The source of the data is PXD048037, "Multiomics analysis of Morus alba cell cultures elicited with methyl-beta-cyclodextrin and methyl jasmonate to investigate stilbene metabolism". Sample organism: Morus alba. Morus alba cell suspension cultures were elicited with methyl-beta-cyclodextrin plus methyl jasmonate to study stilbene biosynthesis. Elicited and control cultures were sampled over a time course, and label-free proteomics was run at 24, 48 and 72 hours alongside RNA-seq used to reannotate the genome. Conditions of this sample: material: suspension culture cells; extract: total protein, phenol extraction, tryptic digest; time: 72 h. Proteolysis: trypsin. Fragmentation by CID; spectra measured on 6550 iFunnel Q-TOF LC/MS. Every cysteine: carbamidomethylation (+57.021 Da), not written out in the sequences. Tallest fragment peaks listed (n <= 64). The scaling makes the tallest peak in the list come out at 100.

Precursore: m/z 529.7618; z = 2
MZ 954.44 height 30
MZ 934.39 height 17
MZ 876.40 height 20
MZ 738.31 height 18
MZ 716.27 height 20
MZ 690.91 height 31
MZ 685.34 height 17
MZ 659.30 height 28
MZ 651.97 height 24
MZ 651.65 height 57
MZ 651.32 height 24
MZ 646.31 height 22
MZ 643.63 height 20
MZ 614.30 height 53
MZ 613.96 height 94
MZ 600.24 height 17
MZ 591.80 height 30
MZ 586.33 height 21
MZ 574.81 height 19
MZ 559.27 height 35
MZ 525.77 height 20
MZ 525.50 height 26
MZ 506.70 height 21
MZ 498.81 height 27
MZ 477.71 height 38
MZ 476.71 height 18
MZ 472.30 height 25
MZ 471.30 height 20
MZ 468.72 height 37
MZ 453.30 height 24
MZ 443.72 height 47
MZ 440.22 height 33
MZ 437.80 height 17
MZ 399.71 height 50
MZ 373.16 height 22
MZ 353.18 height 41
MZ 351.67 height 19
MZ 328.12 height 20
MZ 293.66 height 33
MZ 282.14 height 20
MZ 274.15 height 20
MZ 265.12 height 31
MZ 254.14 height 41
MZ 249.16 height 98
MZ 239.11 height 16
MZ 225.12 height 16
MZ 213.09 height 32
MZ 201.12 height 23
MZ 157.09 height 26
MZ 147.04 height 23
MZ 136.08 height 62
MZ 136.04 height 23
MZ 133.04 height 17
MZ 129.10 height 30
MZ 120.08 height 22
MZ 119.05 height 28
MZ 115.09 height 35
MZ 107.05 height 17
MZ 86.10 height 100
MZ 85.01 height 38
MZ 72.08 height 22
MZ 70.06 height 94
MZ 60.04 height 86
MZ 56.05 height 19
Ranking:
1) [Gln->pyro-Glu]-QIGAFPDAEK	probable
Modifications: cyclisation to pyroglutamate on the N-terminus | Mass error: +1.0 ppm | Explained intensity: 19% | Bonds covered: 4 of 9 | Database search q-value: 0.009 | Stretches of unproven order: Q1-I2, P6-K10
Fragment annotation: immonium P 70.06; immonium L/I 86.10; immonium F 120.08; y1-18 129.10; b2 225.12; b3-17 265.12; b3 282.14; b4 353.18; y5 559.27